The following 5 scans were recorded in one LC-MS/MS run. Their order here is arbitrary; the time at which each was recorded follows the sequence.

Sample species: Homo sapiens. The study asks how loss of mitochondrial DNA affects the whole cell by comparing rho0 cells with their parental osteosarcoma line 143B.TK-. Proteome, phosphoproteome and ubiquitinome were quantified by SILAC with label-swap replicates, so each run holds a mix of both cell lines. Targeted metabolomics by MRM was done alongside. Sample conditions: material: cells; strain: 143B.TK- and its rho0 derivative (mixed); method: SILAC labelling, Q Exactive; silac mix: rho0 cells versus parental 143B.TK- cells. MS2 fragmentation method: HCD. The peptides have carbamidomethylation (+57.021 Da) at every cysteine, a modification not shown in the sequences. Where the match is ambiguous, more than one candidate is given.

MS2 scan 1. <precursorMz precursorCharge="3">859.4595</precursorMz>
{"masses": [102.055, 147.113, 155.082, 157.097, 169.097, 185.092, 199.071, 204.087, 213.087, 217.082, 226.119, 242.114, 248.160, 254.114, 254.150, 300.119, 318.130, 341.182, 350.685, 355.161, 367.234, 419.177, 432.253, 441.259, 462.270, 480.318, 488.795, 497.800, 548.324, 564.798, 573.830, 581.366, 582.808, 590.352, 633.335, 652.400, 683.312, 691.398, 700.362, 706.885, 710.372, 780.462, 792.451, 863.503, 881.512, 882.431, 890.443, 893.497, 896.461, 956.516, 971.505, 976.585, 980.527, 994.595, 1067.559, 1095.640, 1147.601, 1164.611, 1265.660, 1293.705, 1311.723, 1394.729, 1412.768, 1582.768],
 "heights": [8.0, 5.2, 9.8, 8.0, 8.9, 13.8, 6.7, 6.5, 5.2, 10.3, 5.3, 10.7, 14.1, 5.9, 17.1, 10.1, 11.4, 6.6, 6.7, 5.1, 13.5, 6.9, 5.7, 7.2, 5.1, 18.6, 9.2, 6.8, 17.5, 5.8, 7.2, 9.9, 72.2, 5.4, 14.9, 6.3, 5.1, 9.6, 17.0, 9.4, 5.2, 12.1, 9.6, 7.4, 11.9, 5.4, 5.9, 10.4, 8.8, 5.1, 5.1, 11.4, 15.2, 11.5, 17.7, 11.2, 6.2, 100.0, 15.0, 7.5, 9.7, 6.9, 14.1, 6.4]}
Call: PGVLLTAQTITSETPSSTTTTQITK - confident
Interpreted peaks:
102.06: imm(E)
147.11: y1
155.08: b2
157.10: GV internal
185.09: PS internal
199.07: SE-H2O internal
217.08: SE internal
248.16: y2
254.15: b3
300.12: TSE-H2O internal
318.13: TSE internal
367.23: b4
419.18: TSET internal
480.32: b5
581.37: b6
582.81: y11 2+
590.35: y5
633.34: y12 2+
652.40: b7
691.40: y6
780.46: b8
792.45: y7
863.50: b9-H2O
881.51: b9
890.44: y17-NH3 2+
893.50: y8
976.59: b10-H2O
980.53: y9
994.60: b10
1067.56: y10
1095.64: b11
1164.61: y11
1265.66: y12
1293.71: b13-H2O
1311.72: b13
1412.77: b14
1582.77: y15
tR = 158.7 min

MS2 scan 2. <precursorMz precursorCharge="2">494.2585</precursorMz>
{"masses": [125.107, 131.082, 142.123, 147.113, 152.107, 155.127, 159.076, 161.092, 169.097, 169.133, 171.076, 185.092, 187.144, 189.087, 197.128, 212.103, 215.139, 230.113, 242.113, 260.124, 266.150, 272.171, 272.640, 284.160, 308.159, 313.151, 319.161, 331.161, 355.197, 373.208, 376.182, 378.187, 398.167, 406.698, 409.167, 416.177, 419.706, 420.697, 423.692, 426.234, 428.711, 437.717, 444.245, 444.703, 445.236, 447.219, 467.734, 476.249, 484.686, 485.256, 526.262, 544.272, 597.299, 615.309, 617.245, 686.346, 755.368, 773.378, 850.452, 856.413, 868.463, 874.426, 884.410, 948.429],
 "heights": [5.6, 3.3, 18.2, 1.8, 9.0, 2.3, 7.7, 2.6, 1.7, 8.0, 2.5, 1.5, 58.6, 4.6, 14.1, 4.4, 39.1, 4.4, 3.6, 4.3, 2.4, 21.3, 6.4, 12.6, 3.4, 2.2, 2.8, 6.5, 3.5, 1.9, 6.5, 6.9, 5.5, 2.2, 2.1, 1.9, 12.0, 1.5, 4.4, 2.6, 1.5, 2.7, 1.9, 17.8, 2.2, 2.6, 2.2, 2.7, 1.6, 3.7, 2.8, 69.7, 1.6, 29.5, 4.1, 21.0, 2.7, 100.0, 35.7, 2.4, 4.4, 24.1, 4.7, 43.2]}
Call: LTSAAPAGGDK - confident
Interpreted peaks:
131.08: SA-CO internal
147.11: y1
159.08: SA internal
161.09: TS-CO internal
169.10: AP internal
171.08: TS-H2O internal
187.14: a2
189.09: TS internal
197.13: b2-H2O
212.10: SAA-H2O internal
215.14: b2
230.11: SAA internal
242.11: TSA-H2O internal
260.12: TSA internal
272.64: y6 2+
284.16: b3-H2O
308.16: y7 2+
319.16: y3
331.16: TSAA internal
355.20: b4-H2O
373.21: b4
376.18: y4
378.19: y9-H2O 2+
398.17: PAGGD internal
426.23: b5-H2O
428.71: y10-H2O 2+
437.72: y10 2+
444.25: b5
447.22: y5
485.26: precursor-H2O 2+
526.26: y6-H2O
544.27: y6
597.30: y7-H2O
615.31: y7
686.35: y8
755.37: y9-H2O
773.38: y9
856.41: y10-H2O
874.43: y10
tR = 20.7 min

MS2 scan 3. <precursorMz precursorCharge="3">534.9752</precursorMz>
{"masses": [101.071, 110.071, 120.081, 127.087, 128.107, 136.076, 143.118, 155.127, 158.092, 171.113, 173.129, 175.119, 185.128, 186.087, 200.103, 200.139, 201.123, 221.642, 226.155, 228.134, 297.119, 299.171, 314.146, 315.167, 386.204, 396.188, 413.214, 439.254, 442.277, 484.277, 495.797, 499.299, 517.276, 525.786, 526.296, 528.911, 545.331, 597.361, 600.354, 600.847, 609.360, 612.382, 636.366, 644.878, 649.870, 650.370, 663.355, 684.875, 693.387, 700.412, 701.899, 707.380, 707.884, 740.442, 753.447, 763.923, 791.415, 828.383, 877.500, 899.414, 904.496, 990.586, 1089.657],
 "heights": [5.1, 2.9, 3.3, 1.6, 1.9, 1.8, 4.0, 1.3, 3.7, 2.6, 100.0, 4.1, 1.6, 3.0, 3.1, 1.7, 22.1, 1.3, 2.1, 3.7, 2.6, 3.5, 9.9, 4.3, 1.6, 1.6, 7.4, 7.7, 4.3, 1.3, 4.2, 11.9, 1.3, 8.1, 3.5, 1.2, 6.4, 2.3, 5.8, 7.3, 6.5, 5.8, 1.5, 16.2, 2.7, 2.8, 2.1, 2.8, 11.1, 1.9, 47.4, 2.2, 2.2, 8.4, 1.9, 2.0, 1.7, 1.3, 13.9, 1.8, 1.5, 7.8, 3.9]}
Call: SLNAQVIHQLGPGLR - confident
Interpreted peaks:
101.07: imm(Q)
110.07: imm(H)
143.12: LG-CO internal
158.09: y1-NH3
171.11: LG internal
173.13: a2
175.12: y1
186.09: NA internal
200.10: AQ internal
200.14: LN-CO internal
201.12: b2
221.64: y4 2+
228.13: LN internal
299.17: LNA internal
314.15: NAQ internal
315.17: b3
386.20: b4
413.21: NAQV internal
439.25: y8 2+
442.28: y4
495.80: y9 2+
499.30: y5
545.33: y10 2+
600.85: y11-NH3 2+
609.36: y11 2+
612.38: y6
636.37: y12-NH3 2+
644.88: y12 2+
693.39: y13-NH3 2+
701.90: y13 2+
740.44: y7
877.50: y8
990.59: y9
1089.66: y10
tR = 129.9 min

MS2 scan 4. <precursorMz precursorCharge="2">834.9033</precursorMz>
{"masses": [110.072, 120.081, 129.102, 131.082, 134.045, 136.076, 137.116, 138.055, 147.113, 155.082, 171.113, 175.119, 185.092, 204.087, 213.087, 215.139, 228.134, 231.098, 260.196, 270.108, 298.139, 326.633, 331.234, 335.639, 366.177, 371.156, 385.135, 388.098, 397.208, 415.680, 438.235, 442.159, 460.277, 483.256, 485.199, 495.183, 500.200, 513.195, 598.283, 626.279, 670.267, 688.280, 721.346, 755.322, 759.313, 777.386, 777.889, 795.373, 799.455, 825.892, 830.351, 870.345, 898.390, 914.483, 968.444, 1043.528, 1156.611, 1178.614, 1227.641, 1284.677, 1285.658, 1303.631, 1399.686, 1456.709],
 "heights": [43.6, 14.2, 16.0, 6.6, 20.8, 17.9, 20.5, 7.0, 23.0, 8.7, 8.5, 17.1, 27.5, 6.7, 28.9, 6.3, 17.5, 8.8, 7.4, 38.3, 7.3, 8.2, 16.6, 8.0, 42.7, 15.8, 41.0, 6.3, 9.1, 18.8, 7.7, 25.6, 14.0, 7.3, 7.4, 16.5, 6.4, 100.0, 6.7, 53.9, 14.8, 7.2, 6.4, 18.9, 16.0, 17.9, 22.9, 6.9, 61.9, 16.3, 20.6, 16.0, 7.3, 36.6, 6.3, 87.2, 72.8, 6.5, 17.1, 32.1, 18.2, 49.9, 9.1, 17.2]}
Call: DPGDGAIEDPELEAIK - confident
Interpreted peaks:
129.10: y1-H2O
147.11: y1
155.08: PG internal
185.09: a2
213.09: b2
260.20: y2
270.11: b3
331.23: y3
385.14: b4
442.16: b5
460.28: y4
485.20: a6
495.18: b6-H2O
513.20: b6
598.28: a7
626.28: b7
755.32: b8
777.39: y15 2+
777.89: y15 2+ isotope
799.46: y7
825.89: precursor-H2O 2+
870.35: b9
914.48: y8
1043.53: y9
1156.61: y10
1227.64: y11
1284.68: y12
1399.69: y13
1456.71: y14
tR = 136.8 min

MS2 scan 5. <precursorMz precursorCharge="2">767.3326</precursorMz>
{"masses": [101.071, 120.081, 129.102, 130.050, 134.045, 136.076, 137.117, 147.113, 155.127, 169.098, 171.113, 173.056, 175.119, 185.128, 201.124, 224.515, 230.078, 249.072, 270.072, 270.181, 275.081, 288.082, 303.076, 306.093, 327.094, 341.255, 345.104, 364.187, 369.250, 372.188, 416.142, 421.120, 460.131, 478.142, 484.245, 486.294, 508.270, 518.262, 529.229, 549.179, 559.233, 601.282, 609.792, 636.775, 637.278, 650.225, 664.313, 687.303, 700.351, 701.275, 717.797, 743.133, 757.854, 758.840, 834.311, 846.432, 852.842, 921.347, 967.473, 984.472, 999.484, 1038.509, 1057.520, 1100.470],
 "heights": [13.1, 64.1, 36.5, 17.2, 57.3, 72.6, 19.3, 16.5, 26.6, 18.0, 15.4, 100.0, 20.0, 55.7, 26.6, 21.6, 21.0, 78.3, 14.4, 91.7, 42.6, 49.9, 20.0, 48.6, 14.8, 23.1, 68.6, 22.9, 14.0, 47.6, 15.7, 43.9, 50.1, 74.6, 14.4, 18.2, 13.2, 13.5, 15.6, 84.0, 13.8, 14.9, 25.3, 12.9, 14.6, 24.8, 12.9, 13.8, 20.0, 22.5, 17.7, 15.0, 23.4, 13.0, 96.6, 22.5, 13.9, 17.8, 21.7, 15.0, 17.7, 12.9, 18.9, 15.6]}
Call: VGLVEDSPSTAGDGDD - confident
Interpreted peaks:
129.10: a2
134.05: y1
171.11: GL internal
173.06: GD internal
230.08: GDG internal
249.07: y2
270.18: b3
288.08: y3-H2O
306.09: y3
341.26: a4
345.10: GDGD internal
369.25: b4
421.12: y4
460.13: y5-H2O
478.14: y5
529.23: PSTAGD internal
549.18: y6
650.23: y7
700.35: b7
834.31: y9
921.35: y10
967.47: b10-H2O
1038.51: b11-H2O
tR = 74.2 min